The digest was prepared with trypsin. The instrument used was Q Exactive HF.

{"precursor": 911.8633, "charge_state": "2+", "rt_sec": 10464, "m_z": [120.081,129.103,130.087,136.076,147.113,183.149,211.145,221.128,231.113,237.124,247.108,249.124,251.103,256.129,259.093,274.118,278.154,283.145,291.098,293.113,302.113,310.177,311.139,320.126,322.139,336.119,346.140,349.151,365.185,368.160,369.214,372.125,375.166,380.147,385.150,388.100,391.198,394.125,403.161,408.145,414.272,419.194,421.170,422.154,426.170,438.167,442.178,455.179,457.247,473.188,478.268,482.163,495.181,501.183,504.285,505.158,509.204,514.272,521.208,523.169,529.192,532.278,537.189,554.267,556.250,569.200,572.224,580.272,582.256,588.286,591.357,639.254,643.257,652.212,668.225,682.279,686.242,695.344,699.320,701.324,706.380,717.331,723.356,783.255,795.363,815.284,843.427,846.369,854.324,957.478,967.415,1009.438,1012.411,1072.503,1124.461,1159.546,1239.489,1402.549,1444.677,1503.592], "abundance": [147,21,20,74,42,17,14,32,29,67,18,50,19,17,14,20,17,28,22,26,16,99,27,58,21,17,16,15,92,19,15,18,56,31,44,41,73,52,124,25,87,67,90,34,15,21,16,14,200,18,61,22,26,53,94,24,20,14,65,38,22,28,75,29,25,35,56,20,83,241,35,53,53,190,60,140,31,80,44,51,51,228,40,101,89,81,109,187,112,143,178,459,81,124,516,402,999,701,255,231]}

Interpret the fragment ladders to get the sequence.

In neutral form, the 2+ precursor at m/z 911.8633 has a mass of 1821.712 Da.

y series from the C-terminal end, starting value H2O + H+ (19.018):
y1 147.113: +128.095 = K
y2 310.177: +163.064 = Y
y3 457.247: +147.070 = F
y4 588.286: +131.039 = M
y5 717.331: +129.045 = E
y6 846.369: +129.038 = E
y7 1009.438: +163.069 = Y
y8 1124.461: +115.023 = D
y9 1239.489: +115.028 = D
y10 1402.549: +163.060 = Y
y11 1503.592: +101.043 = T
From: last y ion; to: whole peptide (MH+); difference: 319.13 = a gap of unknown composition

b series, N-terminal end first, starting from the mass of a proton (1.007):
b 320.126: +319.119 = a gap of unknown composition
b 421.170: +101.044 = T

What the steps support is (319.119 Da)TYDDYEEMFYK; they leave the rest open.

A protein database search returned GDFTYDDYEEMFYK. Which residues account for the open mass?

Gap 319.119 -> GDF (319.117)
Calculated mass 1821.708 Da; observed 1821.712 Da.

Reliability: 0.99
Peak annotations: 120.081: imm. F | 129.103: y1-H2O | 130.087: y1-NH3 | 136.076: imm. Y | 147.113: y1 | 221.128: FT-CO internal | 231.113: FT-H2O internal | 249.124: FT internal | 259.093: EE internal | 283.145: FY-CO internal | 293.113: YE internal | 302.113: b3-H2O | 310.177: y2 | 311.139: FY internal | 320.126: b3 | 380.147: TYD internal | 394.125: YDD internal | 403.161: b4-H2O | 421.170: b4 | 422.154: YEE internal | 442.178: MFY internal | 457.247: y3 | 523.169: DDYE internal | 588.286: y4 | 699.320: y5-H2O | 717.331: y5 | 846.369: y6 | 1009.438: y7 | 1124.461: y8 | 1239.489: y9 | 1402.549: y10 | 1503.592: y11